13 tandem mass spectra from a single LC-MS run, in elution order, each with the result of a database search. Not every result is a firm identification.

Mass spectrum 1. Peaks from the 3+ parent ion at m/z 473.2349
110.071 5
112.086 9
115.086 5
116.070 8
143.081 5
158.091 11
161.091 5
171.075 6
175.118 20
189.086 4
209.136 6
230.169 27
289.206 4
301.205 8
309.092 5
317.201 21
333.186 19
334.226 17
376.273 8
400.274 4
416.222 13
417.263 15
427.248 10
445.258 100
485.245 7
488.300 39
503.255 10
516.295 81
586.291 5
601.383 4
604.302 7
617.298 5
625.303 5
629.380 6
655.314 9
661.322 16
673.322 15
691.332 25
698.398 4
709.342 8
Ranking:
  (+229.16)-SQAISTST(+79.97)GTR, probability 85%
  (+229.16)-SQAISTS(+79.97)TGTR, probability 10%
These differ only in where the modification sits.
Annotation for the first candidate: 112.086 -> Imm-R-NH3, 158.091 -> y1-NH3, 161.091 -> int ST-CO, 171.075 -> int ST-H2O, 175.118 -> y1, 189.086 -> int ST, 230.169 -> intact tag, 289.206 -> a1, 317.201 -> b1, 333.186 -> y3, 416.222 -> y4-H3PO4, 417.263 -> a2, 427.248 -> b2-H2O, 445.258 -> b2, 488.300 -> a3, 503.255 -> y5-H3PO4, 516.295 -> b3, 601.383 -> a4, 604.302 -> y6-H3PO4, 629.380 -> b4, 691.332 -> y7-H3PO4, 698.398 -> b5-H2O, 709.342 -> parent++

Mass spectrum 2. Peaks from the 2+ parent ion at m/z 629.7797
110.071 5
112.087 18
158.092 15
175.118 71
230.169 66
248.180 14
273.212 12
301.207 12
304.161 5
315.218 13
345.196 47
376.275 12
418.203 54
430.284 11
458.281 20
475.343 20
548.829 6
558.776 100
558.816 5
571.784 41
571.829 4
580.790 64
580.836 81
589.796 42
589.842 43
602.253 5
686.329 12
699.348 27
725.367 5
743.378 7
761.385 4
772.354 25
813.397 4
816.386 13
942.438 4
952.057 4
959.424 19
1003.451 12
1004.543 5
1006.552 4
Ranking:
  (+229.16)-DLTS(+79.97)DNER, probability 85%
  (+229.16)-DLT(+79.97)SDNER, probability 15%
These differ only in where the modification sits.
Annotation for the first candidate: 112.087 -> Imm-R-NH3, 158.092 -> y1-NH3, 175.118 -> y1, 230.169 -> intact tag, 304.161 -> y2, 345.196 -> b1, 418.203 -> y3, 430.284 -> a2, 458.281 -> b2, 580.790 -> parent-H3PO4++, 602.253 -> y5-H3PO4, 743.378 -> b5-H3PO4, 816.386 -> y7-H3PO4

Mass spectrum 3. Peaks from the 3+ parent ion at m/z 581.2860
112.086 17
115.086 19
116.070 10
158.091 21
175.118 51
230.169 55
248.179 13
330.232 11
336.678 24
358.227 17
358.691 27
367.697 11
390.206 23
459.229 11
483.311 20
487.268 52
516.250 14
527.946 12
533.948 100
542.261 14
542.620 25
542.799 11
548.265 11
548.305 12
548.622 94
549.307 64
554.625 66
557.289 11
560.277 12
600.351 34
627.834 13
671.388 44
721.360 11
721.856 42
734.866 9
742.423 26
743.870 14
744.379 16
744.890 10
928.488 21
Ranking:
  (+229.16)-QELAAADRTS(+79.97)AGSR, probability 85%
  (+229.16)-QELAAADRT(+79.97)SAGSR, probability 10%
These differ only in where the modification sits.
Annotation for the first candidate: 112.086 -> Imm-R-NH3, 158.091 -> y1-NH3, 175.118 -> y1, 230.169 -> intact tag, 330.232 -> a1, 358.227 -> b1, 358.691 -> y7-H3PO4++, 390.206 -> y4, 459.229 -> y5-H3PO4, 487.268 -> b2, 542.799 -> b8++, 548.622 -> parent-H3PO4+++, 560.277 -> y6-H3PO4, 600.351 -> b3, 627.834 -> b10-H3PO4++, 671.388 -> b4, 742.423 -> b5, 928.488 -> b7

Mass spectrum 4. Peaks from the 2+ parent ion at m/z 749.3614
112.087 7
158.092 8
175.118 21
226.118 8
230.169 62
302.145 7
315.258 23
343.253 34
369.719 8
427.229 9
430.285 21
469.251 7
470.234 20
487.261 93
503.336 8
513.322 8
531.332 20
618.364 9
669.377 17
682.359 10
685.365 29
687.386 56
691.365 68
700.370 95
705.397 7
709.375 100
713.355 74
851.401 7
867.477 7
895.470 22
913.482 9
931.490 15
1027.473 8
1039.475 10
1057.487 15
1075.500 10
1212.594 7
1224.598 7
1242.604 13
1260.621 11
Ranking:
  (+229.16)-LSTSS(+79.97)PEPAGSR, probability 98%
Annotation: 112.087 -> Imm-R-NH3, 158.092 -> y1-NH3, 175.118 -> y1, 226.118 -> int PAG, 230.169 -> intact tag, 302.145 -> y3-NH3, 315.258 -> a1, 343.253 -> b1, 430.285 -> b2, 469.251 -> y5-H2O, 470.234 -> y5-NH3, 487.261 -> y5, 503.336 -> a3, 513.322 -> b3-H2O, 531.332 -> b3, 618.364 -> b4, 687.386 -> b5-H3PO4, 700.370 -> parent-H3PO4++, 713.355 -> y7, 913.482 -> b7-H3PO4, 1057.487 -> y11-H3PO4

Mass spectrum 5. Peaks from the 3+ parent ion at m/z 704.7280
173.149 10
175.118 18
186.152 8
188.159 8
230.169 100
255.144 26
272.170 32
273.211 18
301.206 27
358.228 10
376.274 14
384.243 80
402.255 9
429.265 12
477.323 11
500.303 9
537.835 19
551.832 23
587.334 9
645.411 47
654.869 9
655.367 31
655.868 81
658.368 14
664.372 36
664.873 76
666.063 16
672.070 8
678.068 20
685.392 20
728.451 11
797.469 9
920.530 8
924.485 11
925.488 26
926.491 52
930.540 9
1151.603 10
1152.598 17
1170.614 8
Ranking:
  (+229.16)-AGAAGTSK(+229.16)PST(+79.97)PATK(+229.16), probability 80%
  (+229.16)-AGAAGTSK(+229.16)PS(+79.97)TPATK(+229.16), probability 10%
  (+229.16)-AGAAGTS(+79.97)K(+229.16)PSTPATK(+229.16), probability 5%
These differ only in where the modification sits.
Annotation for the first candidate: 230.169 -> intact tag, 273.211 -> a1, 301.206 -> b1, 358.228 -> b2, 376.274 -> y1, 429.265 -> b3, 477.323 -> y2, 500.303 -> b4, 551.832 -> b8++, 645.411 -> y4, 658.368 -> b6, 672.070 -> parent-H3PO4+++, 685.392 -> b11-H3PO4++, 728.451 -> y5-H3PO4

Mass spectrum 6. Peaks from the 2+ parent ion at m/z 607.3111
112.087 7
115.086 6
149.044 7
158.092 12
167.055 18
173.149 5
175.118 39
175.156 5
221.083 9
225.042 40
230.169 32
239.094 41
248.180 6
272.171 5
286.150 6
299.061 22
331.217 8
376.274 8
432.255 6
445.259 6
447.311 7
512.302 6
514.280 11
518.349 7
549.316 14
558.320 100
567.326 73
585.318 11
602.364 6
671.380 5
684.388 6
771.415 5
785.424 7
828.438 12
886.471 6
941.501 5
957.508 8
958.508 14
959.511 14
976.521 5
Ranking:
  (+229.16)-TNS(+79.97)AVSGLR, probability 99%
Annotation: 112.087 -> Imm-R-NH3, 158.092 -> y1-NH3, 175.118 -> y1, 230.169 -> intact tag, 331.217 -> b1, 432.255 -> y4, 445.259 -> b2, 514.280 -> b3-H3PO4, 558.320 -> parent-H3PO4++, 585.318 -> b4-H3PO4, 602.364 -> y6, 671.380 -> y7-H3PO4, 684.388 -> b5-H3PO4, 771.415 -> b6-H3PO4, 785.424 -> y8-H3PO4, 828.438 -> b7-H3PO4

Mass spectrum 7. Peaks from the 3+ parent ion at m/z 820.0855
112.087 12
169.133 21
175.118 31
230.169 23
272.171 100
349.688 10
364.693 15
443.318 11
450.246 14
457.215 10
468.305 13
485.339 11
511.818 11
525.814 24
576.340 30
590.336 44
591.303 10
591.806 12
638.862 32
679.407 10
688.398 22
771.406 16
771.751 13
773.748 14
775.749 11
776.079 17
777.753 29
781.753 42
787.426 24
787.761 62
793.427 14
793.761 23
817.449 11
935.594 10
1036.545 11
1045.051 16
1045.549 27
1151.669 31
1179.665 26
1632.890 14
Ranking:
  (+229.16)-VRPGGPGLSEPVAADSGRSS(+79.97)PR, probability 80%
  none of these, probability 20%
Annotation: 112.087 -> Imm-R-NH3, 175.118 -> y1, 230.169 -> intact tag, 272.171 -> y2, 364.693 -> y7-H3PO4++, 485.339 -> b2, 525.814 -> b9++, 590.336 -> b10++, 591.303 -> y12-H3PO4++, 591.806 -> y12-H3PO4++ M+1, 638.862 -> b11++, 679.407 -> b5-NH3, 688.398 -> b12++, 787.426 -> parent-H3PO4+++, 787.761 -> parent-H3PO4+++ M+1, 1045.051 -> b20-H3PO4++, 1045.549 -> b20-H3PO4++ M+1, 1151.669 -> a10, 1179.665 -> b10, 1632.890 -> b15

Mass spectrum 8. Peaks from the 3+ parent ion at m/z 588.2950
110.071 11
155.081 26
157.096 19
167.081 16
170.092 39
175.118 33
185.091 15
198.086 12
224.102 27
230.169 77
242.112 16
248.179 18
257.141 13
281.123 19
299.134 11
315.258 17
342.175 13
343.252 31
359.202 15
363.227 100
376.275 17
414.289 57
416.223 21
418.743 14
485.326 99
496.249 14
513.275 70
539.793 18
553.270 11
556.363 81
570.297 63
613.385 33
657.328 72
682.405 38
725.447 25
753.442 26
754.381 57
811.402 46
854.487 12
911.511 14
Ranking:
  (+229.16)-LAAAGS(+79.97)ATGPSGPGPSR, probability 90%
  (+229.16)-LAAAGSAT(+79.97)GPSGPGPSR, probability 10%
These differ only in where the modification sits.
Annotation for the first candidate: 155.081 -> int GP, 157.096 -> int PS-CO, 167.081 -> int PS-H2O, 175.118 -> y1, 185.091 -> int PS, 224.102 -> int GPS-H2O, 230.169 -> intact tag, 242.112 -> int GPS, 257.141 -> y5++, 299.134 -> int GPSG, 315.258 -> a1, 342.175 -> y3-NH3, 343.252 -> b1, 359.202 -> y3, 414.289 -> b2, 416.223 -> y4, 485.326 -> b3, 496.249 -> y5-NH3, 513.275 -> y5, 553.270 -> y6-NH3, 556.363 -> b4, 570.297 -> y6, 613.385 -> b5, 657.328 -> y7, 682.405 -> b6-H3PO4, 753.442 -> b7-H3PO4, 754.381 -> y8, 811.402 -> y9, 854.487 -> b8-H3PO4, 911.511 -> b9-H3PO4

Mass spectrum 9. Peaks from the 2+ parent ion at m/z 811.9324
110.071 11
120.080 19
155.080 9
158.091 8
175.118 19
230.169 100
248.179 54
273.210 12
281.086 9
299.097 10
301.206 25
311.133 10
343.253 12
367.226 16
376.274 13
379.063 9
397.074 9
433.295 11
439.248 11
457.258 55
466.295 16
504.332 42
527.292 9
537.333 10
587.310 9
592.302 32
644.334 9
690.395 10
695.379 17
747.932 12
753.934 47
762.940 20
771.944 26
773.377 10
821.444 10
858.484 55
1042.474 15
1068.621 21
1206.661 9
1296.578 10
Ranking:
  (+229.16)-ASS(+79.97)PLPAADAGK(+229.16), probability 90%
  (+229.16)-AS(+79.97)SPLPAADAGK(+229.16), probability 5%
These differ only in where the modification sits.
Annotation for the first candidate: 230.169 -> intact tag, 273.210 -> a1, 301.206 -> b1, 376.274 -> y1, 433.295 -> y2, 457.258 -> b3-H3PO4, 504.332 -> y3, 690.395 -> y5, 762.940 -> parent-H3PO4++, 858.484 -> y7, 1068.621 -> y9

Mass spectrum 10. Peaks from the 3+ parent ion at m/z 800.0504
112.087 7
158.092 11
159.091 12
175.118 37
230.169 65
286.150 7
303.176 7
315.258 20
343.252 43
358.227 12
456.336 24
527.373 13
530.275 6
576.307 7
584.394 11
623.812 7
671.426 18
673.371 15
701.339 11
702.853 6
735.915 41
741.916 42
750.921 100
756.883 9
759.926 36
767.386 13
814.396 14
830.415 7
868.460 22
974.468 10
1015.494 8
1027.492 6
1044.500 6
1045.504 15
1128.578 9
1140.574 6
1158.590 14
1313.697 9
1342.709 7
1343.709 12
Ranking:
  (+229.16)-QLSDDRSSQWPNT(+79.97)LSAQR, probability 45%
  (+229.16)-QLSDDRSSQWPNTLS(+79.97)AQR, probability 45%
These differ only in where the modification sits.
Annotation for the first candidate: 112.087 -> Imm-R-NH3, 158.092 -> y1-NH3, 159.091 -> Imm-W, 175.118 -> y1, 230.169 -> intact tag, 286.150 -> y2-NH3, 303.176 -> y2, 358.227 -> b1, 623.812 -> b9++, 673.371 -> b4, 756.883 -> y13-H3PO4++, 767.386 -> parent-H3PO4+++, 814.396 -> y14-H3PO4++, 868.460 -> y8-H3PO4

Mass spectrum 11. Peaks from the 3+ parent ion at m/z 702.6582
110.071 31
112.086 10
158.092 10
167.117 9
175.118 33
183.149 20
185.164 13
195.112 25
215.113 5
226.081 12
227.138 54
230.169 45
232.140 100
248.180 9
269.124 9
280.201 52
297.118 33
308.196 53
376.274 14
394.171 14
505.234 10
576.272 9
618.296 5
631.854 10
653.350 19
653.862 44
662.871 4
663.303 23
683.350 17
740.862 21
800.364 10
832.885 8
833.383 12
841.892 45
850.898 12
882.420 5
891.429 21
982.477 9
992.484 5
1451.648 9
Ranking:
  (+42.01)-ALVSDDLNRS(+79.97)LHSAGTDGR, probability 99%
Annotation: 110.071 -> Imm-H, 112.086 -> Imm-R-NH3, 158.092 -> y1-NH3, 175.118 -> y1, 215.113 -> y2-NH3, 227.138 -> b2, 232.140 -> y2, 308.196 -> b3-H2O, 505.234 -> y5, 576.272 -> y6, 663.303 -> y7, 683.350 -> y13-H3PO4++, 740.862 -> y14-H3PO4++, 800.364 -> y8, 841.892 -> y16-H3PO4++, 891.429 -> y17-H3PO4++

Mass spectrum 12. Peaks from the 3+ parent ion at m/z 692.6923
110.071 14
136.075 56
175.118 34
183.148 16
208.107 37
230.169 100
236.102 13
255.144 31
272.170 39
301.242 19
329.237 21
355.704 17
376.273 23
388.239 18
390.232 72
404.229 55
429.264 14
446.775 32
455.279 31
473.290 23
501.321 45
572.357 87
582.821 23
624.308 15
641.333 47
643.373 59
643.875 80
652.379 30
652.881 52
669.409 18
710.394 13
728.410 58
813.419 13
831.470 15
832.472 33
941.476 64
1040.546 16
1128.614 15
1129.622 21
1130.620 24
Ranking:
  (+229.16)-SALASS(+79.97)PLVGATAPGSGPAR, probability 55%
  (+229.16)-SALAS(+79.97)SPLVGATAPGSGPAR, probability 30%
  none of these, probability 15%
These differ only in where the modification sits.
Annotation for the first candidate: 175.118 -> y1, 230.169 -> intact tag, 388.239 -> b2, 501.321 -> b3, 572.357 -> b4, 624.308 -> y7-NH3, 641.333 -> y7, 728.410 -> b6-H3PO4, 813.419 -> y9, 941.476 -> y11, 1040.546 -> y12

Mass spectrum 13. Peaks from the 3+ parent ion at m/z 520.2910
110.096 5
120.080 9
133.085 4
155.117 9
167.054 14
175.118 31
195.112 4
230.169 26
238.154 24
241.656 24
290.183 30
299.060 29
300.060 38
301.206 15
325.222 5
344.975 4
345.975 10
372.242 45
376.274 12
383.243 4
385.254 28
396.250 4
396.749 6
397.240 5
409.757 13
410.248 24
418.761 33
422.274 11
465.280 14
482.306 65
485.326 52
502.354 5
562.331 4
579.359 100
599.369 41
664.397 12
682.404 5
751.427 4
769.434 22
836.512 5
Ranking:
  (+229.16)-AALNTS(+79.97)LPPPIR, probability 65%
  (+229.16)-AALNT(+79.97)SLPPPIR, probability 35%
These differ only in where the modification sits.
Annotation for the first candidate: 175.118 -> y1, 195.112 -> int PP, 230.169 -> intact tag, 241.656 -> y4++, 290.183 -> y5++, 301.206 -> b1, 372.242 -> b2, 385.254 -> y3, 465.280 -> y4-NH3, 482.306 -> y4, 485.326 -> b3, 562.331 -> y5-NH3, 579.359 -> y5, 599.369 -> b4, 682.404 -> b5-H2O, 769.434 -> b6-H3PO4

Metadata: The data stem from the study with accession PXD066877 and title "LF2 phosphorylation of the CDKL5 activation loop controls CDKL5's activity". Species: Chlamydomonas reinhardtii. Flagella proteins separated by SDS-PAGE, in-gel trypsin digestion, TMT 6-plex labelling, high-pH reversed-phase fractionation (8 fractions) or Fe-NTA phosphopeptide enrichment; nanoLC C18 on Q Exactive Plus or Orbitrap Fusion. Recorded for this sample: method: TMT 6-plex, Q Exactive Plus. Digestion enzyme: trypsin. Acquired with HCD fragmentation.